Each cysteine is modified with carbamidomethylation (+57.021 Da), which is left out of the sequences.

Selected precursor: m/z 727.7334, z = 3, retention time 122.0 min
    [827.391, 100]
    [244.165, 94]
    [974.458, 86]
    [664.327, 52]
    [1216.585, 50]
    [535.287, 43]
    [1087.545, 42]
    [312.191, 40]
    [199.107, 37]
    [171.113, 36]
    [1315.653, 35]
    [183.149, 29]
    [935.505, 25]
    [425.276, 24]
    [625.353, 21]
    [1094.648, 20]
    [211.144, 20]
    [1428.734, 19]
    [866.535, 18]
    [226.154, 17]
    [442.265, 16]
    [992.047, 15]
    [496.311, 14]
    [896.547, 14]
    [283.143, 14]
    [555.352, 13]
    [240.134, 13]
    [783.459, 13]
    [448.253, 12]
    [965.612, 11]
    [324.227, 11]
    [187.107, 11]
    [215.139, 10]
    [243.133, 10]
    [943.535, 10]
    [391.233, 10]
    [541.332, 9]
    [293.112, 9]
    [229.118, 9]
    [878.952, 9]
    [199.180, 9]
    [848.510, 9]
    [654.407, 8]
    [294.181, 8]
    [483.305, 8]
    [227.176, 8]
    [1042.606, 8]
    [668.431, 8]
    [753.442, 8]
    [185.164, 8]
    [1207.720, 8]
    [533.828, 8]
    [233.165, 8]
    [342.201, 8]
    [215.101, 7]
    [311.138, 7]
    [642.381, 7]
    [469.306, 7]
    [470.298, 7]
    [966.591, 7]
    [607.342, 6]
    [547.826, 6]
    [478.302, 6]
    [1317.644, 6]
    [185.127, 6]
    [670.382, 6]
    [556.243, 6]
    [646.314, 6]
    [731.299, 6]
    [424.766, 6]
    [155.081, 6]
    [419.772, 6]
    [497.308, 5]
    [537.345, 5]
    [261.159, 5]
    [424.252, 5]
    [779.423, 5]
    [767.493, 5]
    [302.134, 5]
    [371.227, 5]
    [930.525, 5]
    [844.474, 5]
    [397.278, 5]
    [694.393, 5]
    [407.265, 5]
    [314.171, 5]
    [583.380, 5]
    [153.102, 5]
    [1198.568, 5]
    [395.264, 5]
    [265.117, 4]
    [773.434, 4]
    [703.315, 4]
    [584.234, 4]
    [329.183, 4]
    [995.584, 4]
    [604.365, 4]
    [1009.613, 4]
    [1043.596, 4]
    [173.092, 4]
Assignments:
244.17,y2
391.23,y3
448.25,y4
535.29,y5
664.33,y6
827.39,y7
974.46,y8
1087.55,y9
1216.59,y10
1315.65,y11
1428.73,y12
878.95,y15++
935.51,y16++
992.05,y17++
199.11,b2
312.19,b3
425.28,b4
496.31,b5
625.35,b6
753.44,b7
866.54,b8
965.61,b9
483.31,b9++
1094.65,b10
547.83,b10++
1207.72,b11
604.37,b11++
226.15,y2-H2O
646.31,y6-H2O
1198.57,y10-H2O
294.18,b3-H2O
407.27,b4-H2O
478.30,b5-H2O
607.34,b6-H2O
424.77,b8-H2O++
171.11,a2
397.28,a4
183.15,PI-CO internal
185.13,LA internal
199.18,IL-CO internal
211.14,PI internal
215.14,EL-CO internal
227.18,IL internal
229.12,VE internal
233.17,LF-CO internal
243.13,EL internal
261.16,LF internal
265.12,YE-CO internal
283.14,FY-CO internal
293.11,YE internal
311.14,FY internal
314.17,LAE internal
324.23,PIL internal
329.18,AEK internal
342.20,LVE internal
371.23,EKL internal
395.26,PILA internal
442.27,LAEK internal
470.30,EKLV internal
First choice: TPILAEKLVELFYESGFPK
Confidence: 99%
Elemental formula: C105H161N21O29 | Calculated mass: 2180.1769 Da | Share of listed intensity explained: 80% | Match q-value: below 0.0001 | Organism: Bacillus atrophaeus | Order not fixed by the main ion series: T1-P2, P18-K19

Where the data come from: The sample was obtained from Bacillus atrophaeus ATCC 9372. Shotgun proteomics was used to catalogue the proteome of Bacillus atrophaeus spores, a biological indicator used to test decontamination procedures. Four spore protein samples were analysed. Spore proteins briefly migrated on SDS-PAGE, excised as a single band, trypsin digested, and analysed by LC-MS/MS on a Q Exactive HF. Sample details: strain: ATCC 9372; material: spores; extract: SDS-PAGE single band, trypsin digest. Proteins were cut into peptides with trypsin. Instrument for these spectra: Q Exactive HF.